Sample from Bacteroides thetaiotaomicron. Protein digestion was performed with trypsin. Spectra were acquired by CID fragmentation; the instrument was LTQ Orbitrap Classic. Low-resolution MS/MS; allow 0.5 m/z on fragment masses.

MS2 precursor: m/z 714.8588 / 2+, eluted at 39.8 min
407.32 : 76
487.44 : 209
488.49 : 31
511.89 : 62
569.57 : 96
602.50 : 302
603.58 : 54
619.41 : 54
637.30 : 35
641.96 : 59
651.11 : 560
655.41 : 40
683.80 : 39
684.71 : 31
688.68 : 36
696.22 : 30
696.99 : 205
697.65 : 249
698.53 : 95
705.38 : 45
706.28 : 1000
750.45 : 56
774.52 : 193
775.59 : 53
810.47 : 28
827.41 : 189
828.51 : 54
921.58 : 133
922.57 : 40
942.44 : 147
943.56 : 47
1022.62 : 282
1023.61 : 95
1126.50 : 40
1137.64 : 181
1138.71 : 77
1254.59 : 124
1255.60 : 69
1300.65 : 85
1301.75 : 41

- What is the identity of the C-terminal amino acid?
  Arginine (R)

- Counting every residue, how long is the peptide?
  12 residues.

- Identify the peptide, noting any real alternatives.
  KYDTFGDDALKR
Confidence in the match: 99%

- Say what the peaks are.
  y4 487.44
y5 602.50
y7 774.52
y8 921.58
y9 1022.62
y9++ 511.89
y10 1137.64
y10++ 569.57
y11 1300.65
y11++ 651.11
b3 407.32
b5 655.41
b7 827.41
b8 942.44
b10 1126.50
b11 1254.59
y11-H2O++ 641.96
b5-H2O 637.30
b7-NH3 810.47
parent-H2O++ 706.28
y4 M+1 488.49
y5 M+1 603.58
y7 M+1 775.59
b7 M+1 828.51
y8 M+1 922.57
b8 M+1 943.56
y9 M+1 1023.61
y10 M+1 1138.71
b11 M+1 1255.60
y11 M+1 1301.75

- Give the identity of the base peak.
  The ion parent-H2O++ gives the peak at m/z 706.28; it corresponds to the whole peptide after loss of water.